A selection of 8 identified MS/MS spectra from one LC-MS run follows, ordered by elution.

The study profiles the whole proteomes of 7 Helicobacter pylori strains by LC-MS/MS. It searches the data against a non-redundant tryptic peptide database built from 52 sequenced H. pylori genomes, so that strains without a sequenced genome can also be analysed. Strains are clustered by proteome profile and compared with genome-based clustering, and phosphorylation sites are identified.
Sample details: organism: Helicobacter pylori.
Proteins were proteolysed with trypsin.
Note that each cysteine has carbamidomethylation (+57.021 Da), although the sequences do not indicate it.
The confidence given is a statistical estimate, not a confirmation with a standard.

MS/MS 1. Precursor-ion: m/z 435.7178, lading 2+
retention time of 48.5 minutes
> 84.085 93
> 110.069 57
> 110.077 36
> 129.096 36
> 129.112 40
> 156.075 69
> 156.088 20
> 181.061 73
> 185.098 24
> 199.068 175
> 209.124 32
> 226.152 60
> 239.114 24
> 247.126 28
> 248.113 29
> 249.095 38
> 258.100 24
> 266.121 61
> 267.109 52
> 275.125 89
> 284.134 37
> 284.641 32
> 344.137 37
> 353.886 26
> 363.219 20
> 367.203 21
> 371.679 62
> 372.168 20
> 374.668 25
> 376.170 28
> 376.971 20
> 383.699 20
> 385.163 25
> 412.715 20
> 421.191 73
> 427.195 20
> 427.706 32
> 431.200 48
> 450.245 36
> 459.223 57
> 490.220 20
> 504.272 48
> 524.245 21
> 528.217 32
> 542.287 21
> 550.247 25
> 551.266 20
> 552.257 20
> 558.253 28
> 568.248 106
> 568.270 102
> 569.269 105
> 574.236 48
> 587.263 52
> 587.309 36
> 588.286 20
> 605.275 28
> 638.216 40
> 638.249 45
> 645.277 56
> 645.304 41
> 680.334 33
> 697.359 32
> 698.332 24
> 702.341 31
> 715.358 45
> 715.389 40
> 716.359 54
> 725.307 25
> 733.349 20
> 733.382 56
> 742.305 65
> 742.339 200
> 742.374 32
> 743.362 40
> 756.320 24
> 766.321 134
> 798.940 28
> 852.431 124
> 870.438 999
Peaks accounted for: {"y(1) +H": 156.075, "y(2) +Q": 284.134, "y(3) +H": 421.191, "y(4) +H": 558.253, "y(5) +S": 645.277, "y(6) +P": 742.339, "y(6)^2+": 371.679, "b(2) +KP": 226.152, "b(4) +SH": 450.245, "b(5) +H": 587.309, "b(6) +Q": 715.358, "y(2)-17": 267.109, "y(6)-17": 725.307, "b(6)-18": 697.359, "b(6)-17": 698.332, "imm(H)": 110.069}
Possible sequences:
1. KPSHHQH - very high, 99%
Explained intensity: 19%
Order taken from the database: none

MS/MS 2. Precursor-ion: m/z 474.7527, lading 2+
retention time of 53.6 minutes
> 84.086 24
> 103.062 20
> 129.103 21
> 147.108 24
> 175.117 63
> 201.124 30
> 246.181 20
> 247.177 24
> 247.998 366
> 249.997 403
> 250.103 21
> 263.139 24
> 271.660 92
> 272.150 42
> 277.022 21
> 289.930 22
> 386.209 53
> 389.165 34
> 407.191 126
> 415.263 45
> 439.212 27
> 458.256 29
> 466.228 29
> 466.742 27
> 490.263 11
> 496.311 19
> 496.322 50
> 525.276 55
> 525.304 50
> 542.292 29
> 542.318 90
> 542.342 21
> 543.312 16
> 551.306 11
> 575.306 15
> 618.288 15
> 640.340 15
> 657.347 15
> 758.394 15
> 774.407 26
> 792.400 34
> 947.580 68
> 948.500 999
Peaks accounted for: {"y(1) +R": 175.117, "y(4) +PNR": 542.318, "y(4)^2+": 271.660, "y(5) +D": 657.347, "b(3) +KYD": 407.191, "b(5) +PN": 618.288, "prec": 948.500}
Possible sequences:
1. KYDPNRR - high, 90%
Explained intensity: 45%
Order taken from the database: K1-Y2, P4-N5

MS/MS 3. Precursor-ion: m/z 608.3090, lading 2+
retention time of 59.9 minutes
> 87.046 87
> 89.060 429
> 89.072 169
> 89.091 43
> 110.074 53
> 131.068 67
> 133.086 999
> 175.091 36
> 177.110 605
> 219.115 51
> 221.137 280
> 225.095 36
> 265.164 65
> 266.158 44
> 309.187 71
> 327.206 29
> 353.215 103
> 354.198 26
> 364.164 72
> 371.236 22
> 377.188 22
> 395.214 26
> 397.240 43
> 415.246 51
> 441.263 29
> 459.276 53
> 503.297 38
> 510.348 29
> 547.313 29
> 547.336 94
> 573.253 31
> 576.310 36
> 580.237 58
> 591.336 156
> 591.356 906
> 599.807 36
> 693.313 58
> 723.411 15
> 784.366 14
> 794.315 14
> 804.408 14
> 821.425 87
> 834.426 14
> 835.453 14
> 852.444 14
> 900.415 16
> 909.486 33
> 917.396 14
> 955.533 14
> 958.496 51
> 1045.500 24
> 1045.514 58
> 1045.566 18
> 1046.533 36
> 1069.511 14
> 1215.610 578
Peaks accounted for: {"y(3) +GCK": 364.164, "y(5) +SE": 580.237, "y(6) +I": 693.313, "y(7) +K": 821.425, "y(8) +H": 958.496, "y(9) +S": 1045.514, "b(7)": 723.411, "b(8) +E": 852.444, "b(9) +G": 909.486, "b(10) +C": 1069.511, "y(7)-17": 804.408, "b(4)-18": 377.188, "prec-17^2+": 599.807, "prec": 1215.610}
Possible sequences:
1. AVSHKISEGCK - high, 90%
Explained intensity: 18%
Order taken from the database: A1-V2

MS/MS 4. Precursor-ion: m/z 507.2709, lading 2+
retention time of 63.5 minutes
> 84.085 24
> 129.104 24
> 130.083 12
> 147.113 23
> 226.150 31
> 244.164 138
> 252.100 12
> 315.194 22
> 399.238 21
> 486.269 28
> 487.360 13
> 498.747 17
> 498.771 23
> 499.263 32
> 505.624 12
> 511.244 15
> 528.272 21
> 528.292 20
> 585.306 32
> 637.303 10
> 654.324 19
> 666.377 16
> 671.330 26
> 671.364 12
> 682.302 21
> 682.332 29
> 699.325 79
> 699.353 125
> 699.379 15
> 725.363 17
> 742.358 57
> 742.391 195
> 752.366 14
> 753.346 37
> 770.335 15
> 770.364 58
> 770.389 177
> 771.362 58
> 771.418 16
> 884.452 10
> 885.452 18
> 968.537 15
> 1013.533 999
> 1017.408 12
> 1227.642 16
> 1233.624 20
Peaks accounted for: {"y(1) +K": 147.113, "y(2) +P": 244.164, "y(5) +GNA": 486.269, "b(3) +RIE": 399.238, "b(4) +E": 528.272, "b(5) +G": 585.306, "b(6) +N": 699.353, "b(7) +A": 770.389, "y(1)-18": 129.104, "b(4)-17": 511.244, "b(6)-17": 682.332, "b(7)-18": 752.366, "b(7)-17": 753.346, "a(7)": 742.391, "prec-17^2+": 498.771}
Possible sequences:
1. RIEEGNAPK - very high, 99%
Explained intensity: 35%
Order taken from the database: R1-E3

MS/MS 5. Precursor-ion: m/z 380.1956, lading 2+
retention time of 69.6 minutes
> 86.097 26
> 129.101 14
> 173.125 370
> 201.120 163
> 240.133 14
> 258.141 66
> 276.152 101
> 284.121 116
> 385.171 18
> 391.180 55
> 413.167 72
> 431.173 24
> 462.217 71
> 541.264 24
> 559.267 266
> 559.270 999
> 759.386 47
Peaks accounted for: {"y(2) +EK": 276.152, "y(3) +D": 391.180, "y(4) +A": 462.217, "y(5) +P": 559.270, "b(2) +SL": 201.120, "y(1)-18": 129.101, "y(2)-18": 258.141, "y(5)-18": 541.264, "a(2)": 173.125, "prec": 759.386, "int PAD": 284.121, "int PADE": 413.167, "imm(L/I)": 86.097}
Possible sequences:
1. SLPADEK - very high, 99%
Explained intensity: 87%
Order taken from the database: S1-L2, E6-K7

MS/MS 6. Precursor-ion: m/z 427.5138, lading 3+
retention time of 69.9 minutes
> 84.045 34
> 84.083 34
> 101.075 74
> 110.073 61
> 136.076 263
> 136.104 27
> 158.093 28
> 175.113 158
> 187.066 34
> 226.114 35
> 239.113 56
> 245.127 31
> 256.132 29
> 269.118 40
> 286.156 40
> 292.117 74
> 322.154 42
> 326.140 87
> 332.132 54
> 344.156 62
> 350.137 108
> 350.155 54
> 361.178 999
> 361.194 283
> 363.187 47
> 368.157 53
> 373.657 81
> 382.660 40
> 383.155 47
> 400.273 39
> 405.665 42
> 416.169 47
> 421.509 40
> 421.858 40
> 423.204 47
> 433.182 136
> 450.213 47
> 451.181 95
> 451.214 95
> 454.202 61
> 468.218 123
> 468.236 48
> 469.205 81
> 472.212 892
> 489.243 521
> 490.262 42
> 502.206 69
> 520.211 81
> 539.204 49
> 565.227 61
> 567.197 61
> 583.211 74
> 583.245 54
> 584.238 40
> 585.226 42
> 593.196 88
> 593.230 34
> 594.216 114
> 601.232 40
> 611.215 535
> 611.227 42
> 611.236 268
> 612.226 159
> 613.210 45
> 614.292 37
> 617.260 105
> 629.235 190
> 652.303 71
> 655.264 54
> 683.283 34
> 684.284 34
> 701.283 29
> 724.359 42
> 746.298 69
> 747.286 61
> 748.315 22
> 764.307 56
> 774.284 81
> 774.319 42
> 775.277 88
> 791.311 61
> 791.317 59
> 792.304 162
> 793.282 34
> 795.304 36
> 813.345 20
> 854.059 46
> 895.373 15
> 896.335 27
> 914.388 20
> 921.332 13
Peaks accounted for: {"y(3) +GER": 361.178, "y(4) +Q": 489.243, "y(4)^2+": 245.127, "y(5) +Y": 652.303, "b(3) +ETH": 368.157, "b(4) +T": 469.205, "b(5) +C": 629.235, "b(6) +Y": 792.304, "y(1)-17": 158.093, "y(2)-18": 286.156, "y(3)-17": 344.156, "y(4)-17": 472.212, "y(6)-17": 795.304, "y(7)-18": 895.373, "b(5)-18": 611.227, "b(6)-18": 774.284, "a(6)": 764.307, "prec-18^3+": 421.509, "int TH": 239.113, "imm(E-18)": 84.045, "imm(H)": 110.073, "imm(Y)": 136.076}
Possible sequences:
1. ETHTCYQGER - very high, 99%
Explained intensity: 44%
Order taken from the database: E1-H3, G8-R10

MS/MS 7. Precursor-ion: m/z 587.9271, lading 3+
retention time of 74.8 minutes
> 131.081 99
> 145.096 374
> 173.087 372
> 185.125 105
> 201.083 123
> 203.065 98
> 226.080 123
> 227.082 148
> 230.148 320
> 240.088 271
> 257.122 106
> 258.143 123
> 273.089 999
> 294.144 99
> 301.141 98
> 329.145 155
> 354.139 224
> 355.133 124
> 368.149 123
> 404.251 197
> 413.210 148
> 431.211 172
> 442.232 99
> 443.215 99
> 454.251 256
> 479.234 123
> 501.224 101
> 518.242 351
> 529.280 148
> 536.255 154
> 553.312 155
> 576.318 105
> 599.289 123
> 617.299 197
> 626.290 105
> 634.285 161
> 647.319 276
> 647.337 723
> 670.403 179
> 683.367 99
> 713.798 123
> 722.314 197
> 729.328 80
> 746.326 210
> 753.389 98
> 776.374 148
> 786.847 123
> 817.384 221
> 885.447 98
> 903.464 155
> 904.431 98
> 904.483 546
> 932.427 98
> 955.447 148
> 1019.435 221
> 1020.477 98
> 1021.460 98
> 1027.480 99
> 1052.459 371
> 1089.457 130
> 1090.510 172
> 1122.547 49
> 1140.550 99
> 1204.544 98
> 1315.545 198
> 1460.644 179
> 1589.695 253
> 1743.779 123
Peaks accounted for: {"y(2) +M[Oxidation]K": 294.144, "y(3) +H": 431.211, "y(4) +S": 518.242, "y(5) +V": 617.299, "y(7) +AE": 817.384, "y(8) +D": 932.427, "y(9) +S": 1019.435, "y(11) +NA": 1204.544, "y(13) +QQ": 1460.644, "y(14) +E": 1589.695, "y(5)-64": 553.312, "y(5)-18": 599.289, "y(6)-17": 729.328, "y(7)-64": 753.389, "y(9)-64": 955.447, "y(9)-18^2+": 501.224, "y(12)-17": 1315.545, "y(13)-17^2+": 722.314, "y(14)-17^2+": 786.847, "a(2)": 145.096, "int AEQ": 329.145}
Possible sequences:
1. TAEQQNASDAEVSHM[Oxidation]K - very high, 99%
Explained intensity: 29%
Order taken from the database: T1-A2, N6-A7, A10-E11, M15-K16

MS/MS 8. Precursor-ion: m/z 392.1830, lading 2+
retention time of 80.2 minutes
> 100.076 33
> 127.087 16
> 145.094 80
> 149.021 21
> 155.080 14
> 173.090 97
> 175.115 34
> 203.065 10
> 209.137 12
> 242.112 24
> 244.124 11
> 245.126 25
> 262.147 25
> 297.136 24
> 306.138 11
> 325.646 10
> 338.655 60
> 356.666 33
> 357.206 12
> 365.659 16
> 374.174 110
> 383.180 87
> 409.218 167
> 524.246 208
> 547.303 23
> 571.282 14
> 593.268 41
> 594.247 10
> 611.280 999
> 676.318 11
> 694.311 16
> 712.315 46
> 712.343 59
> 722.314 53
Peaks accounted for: {"y(1) +R": 175.115, "y(2) +S": 262.147, "y(3) +F": 409.218, "y(4) +D": 524.246, "y(5) +S": 611.280, "y(5)^2+": 306.138, "y(6) +T": 712.315, "y(6)^2+": 356.666, "b(2) +AT": 173.090, "y(2)-17": 245.126, "y(5)-18": 593.268, "y(5)-17": 594.247, "y(5)-18^2+": 297.136, "y(6)-18": 694.311, "b(2)-18": 155.080, "b(3)-18": 242.112, "a(2)": 145.094, "prec-18^2+": 383.180, "int SD": 203.065}
Possible sequences:
1. ATSDFSR - very high, 99%
Explained intensity: 81%
Order taken from the database: none